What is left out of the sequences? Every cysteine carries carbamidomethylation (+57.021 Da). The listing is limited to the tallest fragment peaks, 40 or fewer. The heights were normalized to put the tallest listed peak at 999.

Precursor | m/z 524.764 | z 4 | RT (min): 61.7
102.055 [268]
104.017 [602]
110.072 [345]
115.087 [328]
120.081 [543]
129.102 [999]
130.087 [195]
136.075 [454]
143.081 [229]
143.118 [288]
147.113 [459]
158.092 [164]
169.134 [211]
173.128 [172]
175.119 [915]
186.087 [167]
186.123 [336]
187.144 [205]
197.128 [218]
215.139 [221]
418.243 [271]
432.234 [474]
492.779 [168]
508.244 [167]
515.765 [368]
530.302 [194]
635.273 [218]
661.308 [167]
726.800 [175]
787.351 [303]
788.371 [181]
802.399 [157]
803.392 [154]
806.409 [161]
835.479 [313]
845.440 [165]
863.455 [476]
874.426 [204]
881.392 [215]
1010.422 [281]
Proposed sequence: AAEQAVFKCEVSDEKVTGK, 60%; or anything else, 40%
Precursor neutral mass: 2095.027 Da
Fragment matches:
129.102 → y1-18
120.081 → imm(F)
863.455 → y8
432.234 → y8(2+)
147.113 → y1
186.123 → y2-18
115.087 → a2
102.055 → imm(E)
143.081 → b2
130.087 → y1-17
845.440 → b8

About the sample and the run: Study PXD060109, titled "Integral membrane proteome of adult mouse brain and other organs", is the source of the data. The sample was taken from Mus musculus. Cleavage enzyme: trypsin.